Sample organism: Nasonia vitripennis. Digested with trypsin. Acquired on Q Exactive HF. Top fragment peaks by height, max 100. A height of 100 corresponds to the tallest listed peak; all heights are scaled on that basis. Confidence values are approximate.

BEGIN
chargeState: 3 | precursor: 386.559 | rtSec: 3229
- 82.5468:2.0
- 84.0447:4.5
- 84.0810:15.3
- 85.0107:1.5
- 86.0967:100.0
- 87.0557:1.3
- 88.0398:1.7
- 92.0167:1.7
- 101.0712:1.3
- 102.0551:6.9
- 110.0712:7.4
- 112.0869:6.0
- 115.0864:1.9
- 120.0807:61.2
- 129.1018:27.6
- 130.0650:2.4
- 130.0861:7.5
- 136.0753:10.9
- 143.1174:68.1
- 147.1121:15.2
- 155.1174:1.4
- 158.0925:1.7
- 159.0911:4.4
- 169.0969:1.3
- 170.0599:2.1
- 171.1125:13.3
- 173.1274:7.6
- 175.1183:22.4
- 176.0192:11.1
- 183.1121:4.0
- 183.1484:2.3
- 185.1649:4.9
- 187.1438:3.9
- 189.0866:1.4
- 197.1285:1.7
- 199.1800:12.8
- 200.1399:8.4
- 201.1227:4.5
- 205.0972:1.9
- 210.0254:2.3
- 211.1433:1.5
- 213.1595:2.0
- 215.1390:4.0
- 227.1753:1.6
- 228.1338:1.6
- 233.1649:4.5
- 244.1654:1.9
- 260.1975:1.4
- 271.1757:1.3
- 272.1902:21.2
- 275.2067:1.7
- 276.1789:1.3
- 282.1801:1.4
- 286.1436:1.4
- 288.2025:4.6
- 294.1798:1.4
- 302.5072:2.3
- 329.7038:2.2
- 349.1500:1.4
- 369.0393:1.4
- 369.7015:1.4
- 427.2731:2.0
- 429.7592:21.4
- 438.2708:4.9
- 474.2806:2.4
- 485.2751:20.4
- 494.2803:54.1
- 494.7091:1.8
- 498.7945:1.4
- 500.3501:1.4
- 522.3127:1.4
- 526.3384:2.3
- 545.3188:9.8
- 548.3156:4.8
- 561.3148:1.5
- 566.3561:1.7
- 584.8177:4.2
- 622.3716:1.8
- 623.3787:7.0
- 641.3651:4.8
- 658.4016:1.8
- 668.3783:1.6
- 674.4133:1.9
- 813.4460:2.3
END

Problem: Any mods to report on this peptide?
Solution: No modifications to list.

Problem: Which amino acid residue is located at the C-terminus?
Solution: Arginine (R)

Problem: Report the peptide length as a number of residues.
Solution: Residues: 10.

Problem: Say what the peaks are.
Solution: 175.1183 is y1, 272.1902 is y4^2, 658.4016 is y5, 329.7038 is y5^2, 429.7592 is y7^2, 494.2803 is y8^2, 171.1125 is b2, 158.0925 is y1-NH3, 427.2731 is y3-NH3, 526.3384 is y4-NH3, 641.3651 is y5-NH3, 485.2751 is y8-H2O^2, 143.1174 is a2, 173.1274 is internal-SL-CO, 183.1121 is internal-SL-H2O, 185.1649 is internal-VL-CO, 201.1227 is internal-SL, 213.1595 is internal-VL, 84.0447 is immonium E-H2O, 86.0967 is immonium L/I, 88.0398 is immonium D, 102.0551 is immonium E, 112.0869 is immonium R-NH3

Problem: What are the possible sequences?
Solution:
1. GLESLDVLRR: high

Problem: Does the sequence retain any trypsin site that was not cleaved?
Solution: Number missed: 1, directly after R9.